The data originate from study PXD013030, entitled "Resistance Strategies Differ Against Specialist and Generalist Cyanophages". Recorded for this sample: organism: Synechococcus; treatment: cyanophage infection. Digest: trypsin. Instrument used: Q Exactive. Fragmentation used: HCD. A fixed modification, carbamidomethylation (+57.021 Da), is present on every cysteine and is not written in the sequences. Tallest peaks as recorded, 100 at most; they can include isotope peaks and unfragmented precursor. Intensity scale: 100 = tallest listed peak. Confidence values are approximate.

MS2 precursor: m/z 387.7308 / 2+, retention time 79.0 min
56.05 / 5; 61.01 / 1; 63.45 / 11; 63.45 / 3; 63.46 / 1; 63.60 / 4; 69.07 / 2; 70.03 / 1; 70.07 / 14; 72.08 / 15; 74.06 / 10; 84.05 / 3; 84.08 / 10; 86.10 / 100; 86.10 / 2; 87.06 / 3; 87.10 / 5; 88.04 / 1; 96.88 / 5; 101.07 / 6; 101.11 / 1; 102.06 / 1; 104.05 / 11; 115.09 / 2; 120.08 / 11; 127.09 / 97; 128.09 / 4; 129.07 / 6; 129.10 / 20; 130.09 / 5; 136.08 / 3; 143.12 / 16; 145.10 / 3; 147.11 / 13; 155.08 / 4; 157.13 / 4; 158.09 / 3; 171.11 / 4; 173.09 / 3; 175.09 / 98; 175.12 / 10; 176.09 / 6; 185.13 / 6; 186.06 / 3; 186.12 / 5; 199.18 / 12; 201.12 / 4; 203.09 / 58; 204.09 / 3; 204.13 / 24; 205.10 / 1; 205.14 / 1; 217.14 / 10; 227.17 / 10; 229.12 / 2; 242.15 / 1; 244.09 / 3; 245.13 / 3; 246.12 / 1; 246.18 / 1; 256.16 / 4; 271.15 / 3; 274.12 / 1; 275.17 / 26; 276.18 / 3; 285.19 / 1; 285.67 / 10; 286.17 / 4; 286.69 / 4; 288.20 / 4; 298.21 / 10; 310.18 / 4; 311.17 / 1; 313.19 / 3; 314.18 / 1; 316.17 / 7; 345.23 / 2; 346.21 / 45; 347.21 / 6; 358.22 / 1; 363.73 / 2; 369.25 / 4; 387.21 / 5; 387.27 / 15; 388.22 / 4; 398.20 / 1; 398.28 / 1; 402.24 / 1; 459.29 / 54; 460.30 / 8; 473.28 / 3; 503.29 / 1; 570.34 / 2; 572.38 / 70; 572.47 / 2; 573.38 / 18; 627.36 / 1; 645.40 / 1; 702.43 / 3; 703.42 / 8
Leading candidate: AMILAAGK
How sure: 99%
PTMs: none; Calculated monoisotopic mass: 773.4469 Da; Bonds covered: 7 of 7; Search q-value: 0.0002
Annotated peaks: y1 = 147.11 | y2 = 204.13 | y3 = 275.17 | y4 = 346.21 | y5 = 459.29 | y6 = 572.38 | y6²⁺ = 286.69 | y7 = 703.42 | b2 = 203.09 | b3 = 316.17 | y1-H2O = 129.10 | y1-NH3 = 130.09 | y2-H2O = 186.12 | a2 = 175.09 | int AG-CO = 101.07 | int AG = 129.07 | int LA-CO = 157.13 | int LA = 185.13 | int IL-CO = 199.18 | int MI-CO = 217.14 | int IL = 227.17 | int MI = 245.13 | int LAA = 256.16 | int ILA = 298.21 | int LAAG = 313.19 | int MIL = 358.22 | int ILAA = 369.25 | K-NH3 immonium = 84.08 | L/I immonium = 86.10 | K immonium = 101.11 | M immonium = 104.05 | L/I immonium M+1 = 87.10 | a2 M+1 = 176.09 | b2 M+1 = 204.09 | y2 M+1 = 205.14 | y3 M+1 = 276.18 | y4 M+1 = 347.21 | y5 M+1 = 460.30 | y6 M+1 = 573.38